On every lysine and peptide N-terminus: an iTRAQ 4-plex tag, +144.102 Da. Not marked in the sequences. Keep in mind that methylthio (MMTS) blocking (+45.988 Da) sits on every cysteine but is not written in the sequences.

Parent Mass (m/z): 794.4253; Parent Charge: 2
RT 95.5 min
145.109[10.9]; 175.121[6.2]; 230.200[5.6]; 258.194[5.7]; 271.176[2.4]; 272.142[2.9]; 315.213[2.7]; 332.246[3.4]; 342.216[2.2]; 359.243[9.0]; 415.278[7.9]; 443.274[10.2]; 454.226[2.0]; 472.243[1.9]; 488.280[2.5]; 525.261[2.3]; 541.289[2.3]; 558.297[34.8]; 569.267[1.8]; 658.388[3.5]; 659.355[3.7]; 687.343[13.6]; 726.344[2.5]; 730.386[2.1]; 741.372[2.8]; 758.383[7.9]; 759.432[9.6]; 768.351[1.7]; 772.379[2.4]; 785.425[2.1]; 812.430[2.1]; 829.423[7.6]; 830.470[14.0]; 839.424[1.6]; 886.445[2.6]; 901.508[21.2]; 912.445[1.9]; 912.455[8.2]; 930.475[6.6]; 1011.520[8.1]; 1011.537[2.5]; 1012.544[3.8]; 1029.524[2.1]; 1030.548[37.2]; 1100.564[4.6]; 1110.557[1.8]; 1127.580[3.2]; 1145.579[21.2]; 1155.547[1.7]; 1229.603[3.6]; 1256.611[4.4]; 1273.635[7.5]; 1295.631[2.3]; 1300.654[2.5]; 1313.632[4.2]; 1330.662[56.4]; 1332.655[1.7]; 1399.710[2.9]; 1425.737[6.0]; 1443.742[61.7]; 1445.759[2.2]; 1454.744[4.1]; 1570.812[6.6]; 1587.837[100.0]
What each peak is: y1 at 175.121 | y3 at 359.243 | y4 at 488.280 | y6 at 658.388 | y7 at 759.432 | y8 at 830.470 | y9 at 901.508 | y10 at 1030.548 | y11 at 1145.579 | y12 at 1273.635 | y13 at 1330.662 | b1 at 258.194 | b2 at 315.213 | b3 at 443.274 | b4 at 558.297 | b5 at 687.343 | b6 at 758.383 | b7 at 829.423 | b8 at 930.475 | b9 at 1029.524 | b10 at 1100.564 | b11 at 1229.603 | b12 at 1300.654 | y2-NH3 at 271.176 | y3-NH3 at 342.216 | y10-H2O at 1012.544 | y11-H2O at 1127.580 | y12-NH3 at 1256.611 | y13-NH3 at 1313.632 | b8-H2O at 912.455 | b9-H2O at 1011.520 | a1 at 230.200 | a3 at 415.278 | a6 at 730.386 | precursor-H2O(2+) at 785.425 | precursor at 1587.837 | tag ion at 145.109
Candidate: LGQDEAATVAEALR
Reliability: confident, 99%
Could also be: n/a
Modified residues: only the fixed ones
Explained intensity: 78%
Bond coverage: 13 of 13
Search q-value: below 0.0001
From protein: Transaldolase (tal, A0A2W1K779)
Observed mass: 1586.836 Da
Order not fixed by the main ion series: none

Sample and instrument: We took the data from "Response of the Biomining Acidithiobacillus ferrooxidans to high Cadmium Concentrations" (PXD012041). Organism: Acidithiobacillus ferrooxidans ATCC 53993. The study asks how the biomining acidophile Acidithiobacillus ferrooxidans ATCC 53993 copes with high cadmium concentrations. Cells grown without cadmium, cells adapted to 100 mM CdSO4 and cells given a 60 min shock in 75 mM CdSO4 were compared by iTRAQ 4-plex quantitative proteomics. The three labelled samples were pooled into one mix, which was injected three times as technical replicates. Sample details: strain: ATCC 53993; material: cells; itraq mix: control (114), adapted to 100 mM CdSO4 (115), 60 min shock in 75 mM CdSO4 (116). Enzyme used for proteolysis: trypsin. The experiment used TripleTOF 5600 as its mass spectrometer.